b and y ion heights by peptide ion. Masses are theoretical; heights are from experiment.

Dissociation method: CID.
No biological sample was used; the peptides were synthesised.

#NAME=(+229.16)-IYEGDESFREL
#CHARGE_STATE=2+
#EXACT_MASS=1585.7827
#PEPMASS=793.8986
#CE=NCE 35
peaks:
343.254 (8) "b1"
506.318 (4) "b2"
541.243 (1) "y9(2+)"
564.314 (1) "y4"
635.360 (12) "b3"
651.346 (77) "y5"
663.830 (100) "b9(2+)"
692.382 (2) "b4"
728.351 (43) "b10(2+)"
807.409 (32) "b5"
895.416 (1) "y7"
936.451 (10) "b6"
952.437 (11) "y8"
1023.483 (4) "b7"
1081.480 (4) "y9"
1170.552 (3) "b8"
1244.543 (13) "y10"
END

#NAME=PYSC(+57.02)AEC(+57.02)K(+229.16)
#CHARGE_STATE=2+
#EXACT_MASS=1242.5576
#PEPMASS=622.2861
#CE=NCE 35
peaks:
261.123 (20) "b2"
348.155 (19) "b3"
368.697 (1) "y4(2+)"
376.276 (37) "y1"
448.712 (8) "y5(2+)"
492.228 (22) "y6(2+)"
508.186 (15) "b4"
536.306 (76) "y2"
573.760 (26) "y7(2+)"
579.223 (26) "b5"
665.349 (73) "y3"
708.266 (21) "b6"
736.386 (57) "y4"
868.296 (11) "b7"
896.417 (34) "y5"
983.449 (100) "y6"
1146.512 (4) "y7"
END

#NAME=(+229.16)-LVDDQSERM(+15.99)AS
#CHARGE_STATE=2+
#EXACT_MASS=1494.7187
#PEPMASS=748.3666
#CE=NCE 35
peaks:
343.254 (9) "b1"
442.323 (9) "b2"
557.350 (73) "b3"
586.809 (27) "b8(2+)"
672.377 (100) "b4"
696.298 (36) "y6"
824.357 (36) "y7"
939.384 (36) "y8"
1016.510 (18) "b7"
END

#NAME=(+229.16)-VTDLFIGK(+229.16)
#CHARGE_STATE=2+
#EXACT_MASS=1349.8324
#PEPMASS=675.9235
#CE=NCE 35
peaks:
329.239 (17) "b1"
376.276 (8) "y1"
430.286 (6) "b2"
433.297 (37) "y2"
545.313 (100) "b3"
546.381 (30) "y3"
658.397 (24) "b4"
693.450 (31) "y4"
805.466 (42) "b5"
806.534 (96) "y5"
918.550 (27) "b6"
921.561 (16) "y6"
975.571 (6) "b7"
1022.608 (42) "y7"
END

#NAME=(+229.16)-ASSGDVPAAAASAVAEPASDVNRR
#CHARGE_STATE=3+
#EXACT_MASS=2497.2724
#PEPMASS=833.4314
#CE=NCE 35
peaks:
272.669 (12) "y4(2+)"
301.207 (6) "b1"
331.220 (1) "y2"
373.698 (4) "y6(2+)"
388.239 (4) "b2"
409.217 (2) "y7(2+)"
445.263 (1) "y3"
457.744 (79) "y8(2+)"
475.271 (4) "b3"
522.265 (4) "y9(2+)"
532.293 (2) "b4"
544.331 (15) "y4"
557.784 (4) "y10(2+)"
642.836 (5) "y12(2+)"
647.320 (65) "b5"
659.358 (2) "y5"
686.352 (8) "y13(2+)"
721.871 (4) "y14(2+)"
746.390 (54) "y6"
757.390 (5) "y15(2+)"
792.907 (7) "y16(2+)"
817.427 (10) "y7"
843.441 (2) "b7"
876.953 (18) "y18(2+)"
914.478 (19) "y8"
926.487 (100) "y19(2+)"
984.001 (8) "y20(2+)"
985.515 (10) "b9"
1012.511 (7) "y21(2+)"
1043.523 (4) "y9"
1056.552 (19) "b10"
1099.543 (29) "y23(2+)"
1114.560 (11) "y10"
1127.589 (6) "b11"
1162.588 (19) "b23(2+)"
1213.628 (2) "y11"
1214.621 (5) "b12"
1284.666 (2) "y12"
1285.659 (5) "b13"
1384.727 (5) "b14"
1455.764 (5) "b15"
1584.807 (15) "y16"
1954.956 (4) "b20"
END

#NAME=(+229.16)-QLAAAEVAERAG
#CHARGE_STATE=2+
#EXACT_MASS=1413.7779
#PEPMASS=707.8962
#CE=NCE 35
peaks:
303.178 (15) "y3"
358.229 (51) "b1"
401.706 (2) "y8(2+)"
432.220 (4) "y4"
437.225 (2) "y9(2+)"
471.313 (32) "b2"
472.743 (12) "y10(2+)"
503.257 (10) "y5"
529.285 (6) "y11(2+)"
542.350 (43) "b3"
602.326 (45) "y6"
613.387 (51) "b4"
634.862 (79) "b10(2+)"
670.380 (100) "b11(2+)"
684.424 (31) "b5"
731.368 (10) "y7"
802.405 (20) "y8"
813.467 (69) "b6"
873.442 (38) "y9"
912.535 (29) "b7"
944.480 (52) "y10"
983.572 (16) "b8"
1057.564 (50) "y11"
1112.615 (21) "b9"
END

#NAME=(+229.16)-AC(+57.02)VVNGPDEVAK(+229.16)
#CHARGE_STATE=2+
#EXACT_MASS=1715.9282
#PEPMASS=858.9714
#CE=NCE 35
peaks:
301.207 (17) "b1"
376.276 (32) "y1"
447.313 (42) "y2"
461.238 (50) "b2"
529.788 (2) "y8(2+)"
546.381 (27) "y3"
560.306 (62) "b3"
628.856 (1) "y10(2+)"
659.375 (76) "b4"
675.424 (100) "y4"
708.871 (3) "y11(2+)"
773.418 (91) "b5"
790.451 (4) "y5"
830.439 (42) "b6"
887.504 (37) "y6"
927.492 (4) "b7"
944.525 (81) "y7"
1042.519 (92) "b8"
1058.568 (89) "y8"
1157.636 (61) "y9"
1171.562 (31) "b9"
1256.705 (16) "y10"
1270.630 (23) "b10"
1341.667 (34) "b11"
1416.735 (20) "y11"
END

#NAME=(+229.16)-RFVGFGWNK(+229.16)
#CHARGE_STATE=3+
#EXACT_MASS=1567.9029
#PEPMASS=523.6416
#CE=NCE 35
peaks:
188.642 (2) "y1(2+)"
193.639 (4) "b1(2+)"
245.663 (1) "y2(2+)"
267.173 (3) "b2(2+)"
316.708 (4) "b3(2+)"
338.703 (5) "y3(2+)"
345.218 (10) "b4(2+)"
367.213 (1) "y4(2+)"
376.276 (39) "y1"
386.271 (5) "b1"
418.753 (15) "b5(2+)"
440.748 (1) "y5(2+)"
447.263 (31) "b6(2+)"
469.258 (2) "y6(2+)"
490.319 (100) "y2"
518.792 (3) "y7(2+)"
533.340 (2) "b2"
540.303 (31) "b7(2+)"
592.327 (3) "y8(2+)"
597.325 (52) "b8(2+)"
632.408 (3) "b3"
676.398 (15) "y3"
689.430 (5) "b4"
733.419 (19) "y4"
836.498 (7) "b5"
880.488 (2) "y5"
893.519 (14) "b6"
937.509 (4) "y6"
1036.578 (2) "y7"
1079.599 (3) "b7"
1183.646 (1) "y8"
1193.642 (1) "b8"
END